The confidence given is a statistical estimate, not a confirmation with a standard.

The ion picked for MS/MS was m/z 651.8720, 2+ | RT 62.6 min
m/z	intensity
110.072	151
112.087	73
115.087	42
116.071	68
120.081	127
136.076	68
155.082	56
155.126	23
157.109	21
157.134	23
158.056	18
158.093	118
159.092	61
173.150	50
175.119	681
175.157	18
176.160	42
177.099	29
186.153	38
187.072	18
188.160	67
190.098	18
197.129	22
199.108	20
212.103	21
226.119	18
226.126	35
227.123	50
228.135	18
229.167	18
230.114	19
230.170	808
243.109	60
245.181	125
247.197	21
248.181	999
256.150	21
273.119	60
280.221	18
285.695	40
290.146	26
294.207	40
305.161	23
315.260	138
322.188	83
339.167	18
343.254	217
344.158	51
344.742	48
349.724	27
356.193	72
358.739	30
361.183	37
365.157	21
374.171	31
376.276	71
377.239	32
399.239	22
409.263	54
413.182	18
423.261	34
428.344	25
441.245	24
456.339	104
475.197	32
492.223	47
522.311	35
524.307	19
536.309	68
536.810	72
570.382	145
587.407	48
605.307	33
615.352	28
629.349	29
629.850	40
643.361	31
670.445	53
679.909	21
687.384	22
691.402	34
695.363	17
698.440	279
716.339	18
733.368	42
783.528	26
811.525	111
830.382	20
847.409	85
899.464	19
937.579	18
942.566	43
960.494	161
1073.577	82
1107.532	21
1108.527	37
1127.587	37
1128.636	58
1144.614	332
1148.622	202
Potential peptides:
  [+229.1629]-LLNQIMADR [confident, 99%]
Modified residues: a TMT 6/10/11-plex tag on the N-terminus
Explained intensity: 46%
Bonds covered: 8 of 8
From protein: ATP-dependent Clp protease proteolytic subunit 3 (clpP3, Q9L4P3)
Species: Synechococcus elongatus
Precursor neutral mass: 1301.729 Da
Ions assigned: 230.17 whole tag, 175.12 y1, 698.44 b4, 343.25 b1, 960.49 y8, 570.38 b3, 315.26 a1, 158.09 y1-NH3, 811.53 b5, 456.34 b2, 847.41 y7, 112.09 immonium R-NH3, 356.19 int LNQ, 273.12 y2-NH3, 1128.64 b8, 670.45 a4, 344.16 y3-NH3, 492.22 y4, 942.57 b6, 733.37 y6, 361.18 y3, 605.31 y5, 475.20 y4-NH3, 643.36 precursor-NH3++, 290.15 y2, 783.53 a5, 428.34 a2, 157.11 y1-H2O, 830.38 y7-NH3, 716.34 y6-NH3

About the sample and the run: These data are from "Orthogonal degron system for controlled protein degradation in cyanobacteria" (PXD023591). Origin (species): Synechococcus elongatus PCC 7942 = FACHB-805. Enzyme used for proteolysis: trypsin.